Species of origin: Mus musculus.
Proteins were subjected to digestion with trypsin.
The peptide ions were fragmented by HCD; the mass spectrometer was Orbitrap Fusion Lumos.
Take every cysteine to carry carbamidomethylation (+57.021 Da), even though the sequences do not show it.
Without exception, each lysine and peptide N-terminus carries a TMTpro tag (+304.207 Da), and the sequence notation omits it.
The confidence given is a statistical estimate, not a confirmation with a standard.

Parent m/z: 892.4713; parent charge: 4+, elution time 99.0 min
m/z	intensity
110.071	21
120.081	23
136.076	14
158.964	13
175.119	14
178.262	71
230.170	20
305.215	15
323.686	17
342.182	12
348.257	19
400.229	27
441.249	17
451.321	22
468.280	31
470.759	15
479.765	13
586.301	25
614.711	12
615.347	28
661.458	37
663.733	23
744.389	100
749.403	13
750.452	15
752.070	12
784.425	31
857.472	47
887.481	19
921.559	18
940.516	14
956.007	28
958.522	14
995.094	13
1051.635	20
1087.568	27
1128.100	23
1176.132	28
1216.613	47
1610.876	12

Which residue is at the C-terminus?
R, that is, arginine.

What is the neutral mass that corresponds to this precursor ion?
3565.856 Da, calculated as (m/z − 1.00728) × 4.

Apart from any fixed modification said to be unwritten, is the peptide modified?
Modifications to report: none.

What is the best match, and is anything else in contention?
YFEITEEPPFVHYLNTFSSKEPQR, probability 99%

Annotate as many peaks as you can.
744.389	b3
1216.613	b7
857.472	b4
468.280	b1
784.425	y17+++
615.347	b2
1176.132	y17++
956.007	y13++
400.229	y3
1087.568	b6
120.081	imm(F)
110.071	imm(H)
887.481	y12++
441.249	internal PPFV
305.215	tag ion
958.522	b5
136.076	imm(Y)
940.516	b5-H2O
175.119	y1
749.403	y10++
752.070	y16+++
342.182	internal PPF
1610.876	y11

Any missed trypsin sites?
The number of missed sites is 1: after K20.

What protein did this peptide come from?
Coronin-6 (Coro6, Q920M5), residues 293 to 316.

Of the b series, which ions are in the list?
b1, b2, b3, b4, b5, b6 and b7.